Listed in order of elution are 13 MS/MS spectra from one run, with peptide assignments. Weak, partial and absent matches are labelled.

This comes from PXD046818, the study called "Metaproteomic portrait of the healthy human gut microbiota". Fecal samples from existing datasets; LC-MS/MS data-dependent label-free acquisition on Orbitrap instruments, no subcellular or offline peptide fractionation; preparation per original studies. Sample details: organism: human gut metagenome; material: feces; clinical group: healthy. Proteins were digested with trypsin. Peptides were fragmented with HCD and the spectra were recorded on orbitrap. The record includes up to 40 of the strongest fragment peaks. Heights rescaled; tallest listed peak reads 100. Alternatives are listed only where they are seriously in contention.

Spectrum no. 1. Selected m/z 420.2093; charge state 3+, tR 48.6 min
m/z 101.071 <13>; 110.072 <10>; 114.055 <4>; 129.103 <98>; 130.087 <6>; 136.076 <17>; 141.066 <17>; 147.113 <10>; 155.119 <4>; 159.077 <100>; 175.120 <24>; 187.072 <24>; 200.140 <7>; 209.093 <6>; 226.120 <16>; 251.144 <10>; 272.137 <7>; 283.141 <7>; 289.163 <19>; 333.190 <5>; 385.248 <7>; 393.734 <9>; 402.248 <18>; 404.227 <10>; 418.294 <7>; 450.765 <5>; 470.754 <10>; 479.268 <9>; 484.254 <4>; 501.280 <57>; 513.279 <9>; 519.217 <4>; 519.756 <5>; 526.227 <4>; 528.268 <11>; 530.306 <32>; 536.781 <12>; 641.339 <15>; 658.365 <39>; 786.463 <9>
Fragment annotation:
175.120,y1
289.163,y2
402.248,y3
530.306,y4
658.365,y5
786.463,y6
393.734,y6++
479.268,y8++
536.781,y9++
187.072,b2
272.137,y2-NH3
513.279,y4-NH3
641.339,y5-NH3
470.754,y8-NH3++
528.268,y9-NH3++
159.077,a2
484.254,internal QQIN
101.071,Imm-Q
Hits:
- DAN[Deamidated]GNKQQINR [98%]

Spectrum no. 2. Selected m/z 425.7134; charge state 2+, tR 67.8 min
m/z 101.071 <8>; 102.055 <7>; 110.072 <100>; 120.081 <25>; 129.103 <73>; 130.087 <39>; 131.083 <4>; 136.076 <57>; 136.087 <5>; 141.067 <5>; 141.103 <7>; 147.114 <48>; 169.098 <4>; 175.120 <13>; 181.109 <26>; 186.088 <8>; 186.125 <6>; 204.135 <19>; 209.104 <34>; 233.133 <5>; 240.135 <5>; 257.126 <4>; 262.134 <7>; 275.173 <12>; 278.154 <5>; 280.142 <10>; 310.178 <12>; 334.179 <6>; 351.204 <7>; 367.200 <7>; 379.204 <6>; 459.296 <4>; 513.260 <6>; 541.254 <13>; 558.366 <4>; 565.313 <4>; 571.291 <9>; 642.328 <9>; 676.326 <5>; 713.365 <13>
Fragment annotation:
147.114,y1
310.178,y2
367.200,y3
571.291,y5
642.328,y6
713.365,y7
209.104,b2
280.142,b3
541.254,b6
129.103,y1-H2O
130.087,y1-NH3
262.134,b3-H2O
181.109,a2
513.260,a6
110.072,Imm-H
120.081,Imm-F
136.076,Imm-Y
Hits:
- HAAFGGYK [99%]

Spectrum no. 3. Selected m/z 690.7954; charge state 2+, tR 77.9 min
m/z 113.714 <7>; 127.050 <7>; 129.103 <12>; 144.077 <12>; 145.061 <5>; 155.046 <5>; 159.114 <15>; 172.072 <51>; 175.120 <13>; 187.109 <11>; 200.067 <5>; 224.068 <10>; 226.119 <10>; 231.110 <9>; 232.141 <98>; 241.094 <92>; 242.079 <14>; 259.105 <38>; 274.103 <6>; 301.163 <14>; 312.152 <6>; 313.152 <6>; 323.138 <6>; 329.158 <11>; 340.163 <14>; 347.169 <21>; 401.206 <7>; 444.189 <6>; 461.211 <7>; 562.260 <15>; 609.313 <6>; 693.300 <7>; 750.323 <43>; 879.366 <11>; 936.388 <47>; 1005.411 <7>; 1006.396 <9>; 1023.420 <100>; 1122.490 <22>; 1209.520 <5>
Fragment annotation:
175.120,y1
232.141,y2
347.169,y3
461.211,y4
562.260,y5
693.300,y6
750.323,y7
879.366,y8
936.388,y9
1023.420,y10
1122.490,y11
1209.520,y12
172.072,b2
259.105,b3
329.158,y3-H2O
444.189,y4-NH3
1005.411,y10-H2O
1006.396,y10-NH3
155.046,b2-NH3
241.094,b3-H2O
242.079,b3-NH3
340.163,b4-H2O
144.077,a2
231.110,a3
127.050,internal GS-H2O
145.061,internal GS
159.114,internal SV-CO
187.109,internal SV
274.103,internal SGE
Hits:
- NGSVSGEGMTNN[Deamidated]GR [98%]

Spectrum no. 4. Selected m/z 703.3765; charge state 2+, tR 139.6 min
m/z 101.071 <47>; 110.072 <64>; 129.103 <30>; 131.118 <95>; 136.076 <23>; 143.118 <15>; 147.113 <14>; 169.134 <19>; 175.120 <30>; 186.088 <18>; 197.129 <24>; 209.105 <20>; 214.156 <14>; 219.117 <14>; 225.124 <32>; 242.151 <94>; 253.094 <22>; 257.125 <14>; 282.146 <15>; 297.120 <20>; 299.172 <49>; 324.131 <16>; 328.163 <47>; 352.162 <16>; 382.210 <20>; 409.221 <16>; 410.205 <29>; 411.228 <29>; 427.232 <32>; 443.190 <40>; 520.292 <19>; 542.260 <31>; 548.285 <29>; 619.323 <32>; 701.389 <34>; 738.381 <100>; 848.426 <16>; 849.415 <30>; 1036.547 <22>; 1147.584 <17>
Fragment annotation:
328.163,y3
443.190,y4
542.260,y5
738.381,y7
1036.547,y10
242.151,b2
427.232,b4
848.426,y8-H2O
849.415,y8-NH3
1147.584,y11-NH3
225.124,b2-NH3
409.221,b4-H2O
410.205,b4-NH3
214.156,a2
169.134,internal PV-CO
186.088,internal QG
197.129,internal PV
209.105,internal HA
253.094,internal DH
257.125,internal QQ
299.172,internal QGL
324.131,internal DHA
352.162,internal VDH
411.228,internal PVVD
548.285,internal PVVDH
619.323,internal PVVDHA
101.071,Imm-Q
110.072,Imm-H
Hits:
- LQQGLQPVVDHAT [99%]

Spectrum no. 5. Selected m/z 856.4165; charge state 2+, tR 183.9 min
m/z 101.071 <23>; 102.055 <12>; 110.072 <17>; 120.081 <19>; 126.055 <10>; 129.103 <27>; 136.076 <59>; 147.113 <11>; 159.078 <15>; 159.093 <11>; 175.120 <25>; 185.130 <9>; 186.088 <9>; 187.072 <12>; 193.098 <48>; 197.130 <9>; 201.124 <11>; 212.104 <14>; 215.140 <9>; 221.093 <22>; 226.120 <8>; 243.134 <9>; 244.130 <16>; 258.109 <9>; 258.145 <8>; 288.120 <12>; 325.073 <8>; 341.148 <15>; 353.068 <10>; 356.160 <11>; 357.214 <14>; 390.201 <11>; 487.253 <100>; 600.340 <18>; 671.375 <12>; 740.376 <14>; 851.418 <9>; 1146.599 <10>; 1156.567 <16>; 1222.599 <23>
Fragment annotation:
147.113,y1
390.201,y3
487.253,y4
600.340,y5
671.375,y6
221.093,b2
129.103,y1-H2O
258.145,y2-H2O
193.098,a2
159.078,internal TG
185.130,internal IA
187.072,internal GE
212.104,internal PN
215.140,internal EI-CO
243.134,internal EI
258.109,internal GEA
288.120,internal TGE
341.148,internal PNE
102.055,Imm-E
136.076,Imm-Y
Hits:
- GYTGEAGYEIALPNEK [90%]

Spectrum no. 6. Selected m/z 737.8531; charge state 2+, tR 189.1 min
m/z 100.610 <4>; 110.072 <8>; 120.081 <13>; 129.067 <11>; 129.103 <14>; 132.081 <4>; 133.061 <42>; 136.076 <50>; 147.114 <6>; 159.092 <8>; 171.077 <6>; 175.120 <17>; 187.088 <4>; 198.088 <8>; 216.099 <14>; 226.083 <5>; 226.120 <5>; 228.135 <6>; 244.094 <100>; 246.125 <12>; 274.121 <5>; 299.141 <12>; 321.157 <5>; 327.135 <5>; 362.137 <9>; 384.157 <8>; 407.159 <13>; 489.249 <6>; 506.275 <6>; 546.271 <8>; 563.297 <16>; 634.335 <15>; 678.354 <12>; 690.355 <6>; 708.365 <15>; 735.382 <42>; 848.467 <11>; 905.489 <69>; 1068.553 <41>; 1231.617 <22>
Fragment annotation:
175.120,y1
506.275,y4
563.297,y5
634.335,y6
735.382,y7
848.467,y8
905.489,y9
1068.553,y10
1231.617,y11
244.094,b2
407.159,b3
321.157,y2-NH3
489.249,y4-NH3
546.271,y5-NH3
226.083,b2-H2O
216.099,a2
129.067,internal AG
226.120,internal AGP
299.141,internal YY-CO
327.135,internal YY
384.157,internal YYG
136.076,Imm-Y
Hits:
- N[Deamidated]QYYGITAGPAYR [90%]
- NQ[Deamidated]YYGITAGPAYR [10%]

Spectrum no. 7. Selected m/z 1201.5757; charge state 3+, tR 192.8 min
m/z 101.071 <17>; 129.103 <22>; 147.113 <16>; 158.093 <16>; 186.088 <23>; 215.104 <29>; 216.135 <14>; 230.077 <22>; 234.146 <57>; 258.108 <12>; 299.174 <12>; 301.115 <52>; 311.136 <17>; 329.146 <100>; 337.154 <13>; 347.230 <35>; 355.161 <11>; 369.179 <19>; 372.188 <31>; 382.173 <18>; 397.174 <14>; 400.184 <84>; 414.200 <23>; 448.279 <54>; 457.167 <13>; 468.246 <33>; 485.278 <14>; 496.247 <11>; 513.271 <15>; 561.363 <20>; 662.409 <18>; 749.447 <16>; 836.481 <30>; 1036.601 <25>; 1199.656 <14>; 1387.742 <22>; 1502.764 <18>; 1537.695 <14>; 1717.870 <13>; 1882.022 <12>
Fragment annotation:
147.113,y1
234.146,y2
347.230,y3
448.279,y4
561.363,y5
662.409,y6
749.447,y7
836.481,y8
1036.601,y10
1199.656,y11
1387.742,y13
1502.764,y14
215.104,b2
329.146,b3
400.184,b4
513.271,b5
129.103,y1-H2O
216.135,y2-H2O
311.136,b3-H2O
382.173,b4-H2O
496.247,b5-NH3
372.188,a4
158.093,internal NA-CO
186.088,internal NA
230.077,internal DN
258.108,internal QE
299.174,internal NAL
301.115,internal DNA
414.200,internal DNAL
101.071,Imm-Q
Hits:
- VDNALQSGN[Ammonia-loss]SQESVTEQDSKDSTYSLSSTLTLSK [30%]
- VDNALQSGNSQESVTEQ[Ammonia-loss]DSKDSTYSLSSTLTLSK [15%]
- VDNALQSGNSQ[Ammonia-loss]ESVTEQDSKDSTYSLSSTLTLSK [15%]
- VDNALQ[Ammonia-loss]SGNSQESVTEQDSKDSTYSLSSTLTLSK [15%]
- none of these [25%]

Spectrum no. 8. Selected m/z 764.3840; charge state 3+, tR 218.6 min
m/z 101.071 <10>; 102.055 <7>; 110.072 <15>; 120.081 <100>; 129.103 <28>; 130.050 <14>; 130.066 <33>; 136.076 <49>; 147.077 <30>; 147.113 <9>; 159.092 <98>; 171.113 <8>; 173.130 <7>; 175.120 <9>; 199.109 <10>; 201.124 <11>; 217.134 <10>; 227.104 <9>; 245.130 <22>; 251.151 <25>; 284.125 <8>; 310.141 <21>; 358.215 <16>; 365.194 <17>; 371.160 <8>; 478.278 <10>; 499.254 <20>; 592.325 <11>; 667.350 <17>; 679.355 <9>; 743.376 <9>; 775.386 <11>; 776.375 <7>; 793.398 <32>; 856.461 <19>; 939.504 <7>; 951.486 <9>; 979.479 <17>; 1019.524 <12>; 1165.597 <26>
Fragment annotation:
147.077,y1
310.141,y2
667.350,y5
939.504,y8
1165.597,y10
251.151,b2
365.194,b3
478.278,b4
592.325,b5
679.355,b6
793.398,b7
979.479,b8
130.050,y1-NH3
775.386,b7-H2O
776.375,b7-NH3
951.486,a8
199.109,internal PE-CO
217.134,internal FP-CO
227.104,internal PE
245.130,internal FP
284.125,internal PEG
358.215,internal PFI
371.160,internal PEGS
499.254,internal PEGSK
101.071,Imm-Q
102.055,Imm-E
110.072,Imm-H
120.081,Imm-F
136.076,Imm-Y
159.092,Imm-W
Hits:
- LHNLNSNWFPEGSKPFIYQ [99%]

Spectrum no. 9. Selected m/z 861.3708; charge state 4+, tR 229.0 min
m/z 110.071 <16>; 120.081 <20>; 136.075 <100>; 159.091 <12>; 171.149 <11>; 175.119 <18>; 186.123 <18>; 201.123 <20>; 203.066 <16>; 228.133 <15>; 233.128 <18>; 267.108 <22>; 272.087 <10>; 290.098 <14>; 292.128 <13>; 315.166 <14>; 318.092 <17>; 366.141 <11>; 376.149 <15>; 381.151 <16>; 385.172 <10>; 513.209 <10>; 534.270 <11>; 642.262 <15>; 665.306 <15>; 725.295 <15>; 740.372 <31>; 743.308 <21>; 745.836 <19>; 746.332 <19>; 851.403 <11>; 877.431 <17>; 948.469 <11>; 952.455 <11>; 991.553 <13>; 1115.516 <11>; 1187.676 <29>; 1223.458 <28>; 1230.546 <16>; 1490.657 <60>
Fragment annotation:
534.270,y4
665.306,y5
851.403,y7
952.455,y8
1115.516,y9
1230.546,y10
1490.657,y12
745.836,y12++
267.108,b2
381.151,b3
642.262,b5
743.308,b6
1223.458,b10
725.295,b6-H2O
201.123,internal IS
203.066,internal SD
272.087,internal SDS-H2O
290.098,internal SDS
318.092,internal SDD
376.149,internal PYD
110.071,Imm-H
120.081,Imm-F
136.075,Imm-Y
746.332,y12++ M+1
Hits:
- EHNFNTYSDDISDSLN[Deamidated]VPYDYTSVMHYSK [65%]
- EHNFNTYSDDISDSLNVPYDYTSVMHYSK via the M+1 peak [25%]

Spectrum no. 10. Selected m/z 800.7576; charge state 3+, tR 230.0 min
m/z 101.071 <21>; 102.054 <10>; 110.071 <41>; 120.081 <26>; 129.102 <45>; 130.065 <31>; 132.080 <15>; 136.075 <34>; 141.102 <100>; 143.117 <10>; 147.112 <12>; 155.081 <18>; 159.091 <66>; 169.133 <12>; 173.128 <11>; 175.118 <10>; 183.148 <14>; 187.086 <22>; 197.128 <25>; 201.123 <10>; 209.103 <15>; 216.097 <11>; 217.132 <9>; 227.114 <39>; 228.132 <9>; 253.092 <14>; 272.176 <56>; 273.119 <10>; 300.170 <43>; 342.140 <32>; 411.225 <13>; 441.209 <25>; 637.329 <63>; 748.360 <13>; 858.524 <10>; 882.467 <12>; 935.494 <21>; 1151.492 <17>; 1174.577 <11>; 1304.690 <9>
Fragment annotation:
227.114,y2
342.140,y3
441.209,y4
637.329,y6
935.494,y9
1304.690,y12
300.170,b2
882.467,b16++
209.103,y2-H2O
748.360,y7-NH3
1174.577,y11-NH3
272.176,a2
155.081,internal GP
169.133,internal PV-CO
197.128,internal PV
216.097,internal TN
253.092,internal DH
273.119,internal TNG
411.225,internal PVVD
101.071,Imm-Q
110.071,Imm-H
159.091,Imm-W
Hits:
- LWTNGPIADKLQQGLQPVVDHA [90%]

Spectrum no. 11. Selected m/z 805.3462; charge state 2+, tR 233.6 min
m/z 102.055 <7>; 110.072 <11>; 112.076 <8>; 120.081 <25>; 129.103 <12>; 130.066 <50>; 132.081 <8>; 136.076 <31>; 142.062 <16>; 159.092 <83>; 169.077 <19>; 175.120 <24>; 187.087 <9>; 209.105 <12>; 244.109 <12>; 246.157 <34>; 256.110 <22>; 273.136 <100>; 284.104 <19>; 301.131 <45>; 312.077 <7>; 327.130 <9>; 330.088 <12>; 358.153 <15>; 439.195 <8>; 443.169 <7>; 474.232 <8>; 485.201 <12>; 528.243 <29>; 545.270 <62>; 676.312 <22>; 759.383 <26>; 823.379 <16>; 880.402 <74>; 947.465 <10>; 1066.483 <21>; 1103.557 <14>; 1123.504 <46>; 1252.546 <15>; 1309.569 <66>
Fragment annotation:
246.157,y2
545.270,y5
676.312,y6
823.379,y7
880.402,y8
1066.483,y9
1123.504,y10
1252.546,y11
1309.569,y12
301.131,b2
358.153,b3
528.243,y5-NH3
284.104,b2-NH3
273.136,a2
244.109,internal WG
102.055,Imm-E
120.081,Imm-F
159.092,Imm-W
Hits:
- NWGEGWGFMPSDRA [99%]

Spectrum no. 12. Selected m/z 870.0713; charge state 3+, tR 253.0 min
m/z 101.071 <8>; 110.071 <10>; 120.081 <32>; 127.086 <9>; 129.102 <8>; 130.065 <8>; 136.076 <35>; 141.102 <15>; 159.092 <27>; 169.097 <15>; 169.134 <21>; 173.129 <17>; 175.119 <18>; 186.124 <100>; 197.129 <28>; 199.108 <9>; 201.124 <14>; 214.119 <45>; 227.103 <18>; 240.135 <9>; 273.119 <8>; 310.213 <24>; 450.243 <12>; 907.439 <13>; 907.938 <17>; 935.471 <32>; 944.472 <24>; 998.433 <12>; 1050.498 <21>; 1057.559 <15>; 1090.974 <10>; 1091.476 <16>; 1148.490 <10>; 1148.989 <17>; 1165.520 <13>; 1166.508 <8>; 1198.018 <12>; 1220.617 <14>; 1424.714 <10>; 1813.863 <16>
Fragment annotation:
175.119,y1
450.243,y4
935.471,y9
214.119,b2
186.124,a2
101.071,Imm-Q
120.081,Imm-F
159.092,Imm-W
Hits:
- NVVDGQPFTNWWDNGSNQVAFGR [60%]
- none of these [40%]

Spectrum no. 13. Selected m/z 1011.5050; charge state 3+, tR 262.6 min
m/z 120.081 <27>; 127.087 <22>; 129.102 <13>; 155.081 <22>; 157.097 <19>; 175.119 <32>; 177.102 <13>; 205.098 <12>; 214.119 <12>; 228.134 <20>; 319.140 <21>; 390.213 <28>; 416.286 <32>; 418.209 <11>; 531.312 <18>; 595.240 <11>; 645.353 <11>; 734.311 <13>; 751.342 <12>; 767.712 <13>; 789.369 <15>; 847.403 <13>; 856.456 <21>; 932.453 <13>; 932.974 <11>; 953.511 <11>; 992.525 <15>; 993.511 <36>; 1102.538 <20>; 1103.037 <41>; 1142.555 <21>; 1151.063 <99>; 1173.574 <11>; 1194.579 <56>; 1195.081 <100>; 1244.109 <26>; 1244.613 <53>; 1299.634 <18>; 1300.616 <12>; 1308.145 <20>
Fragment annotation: none
Hits: no peptide assigned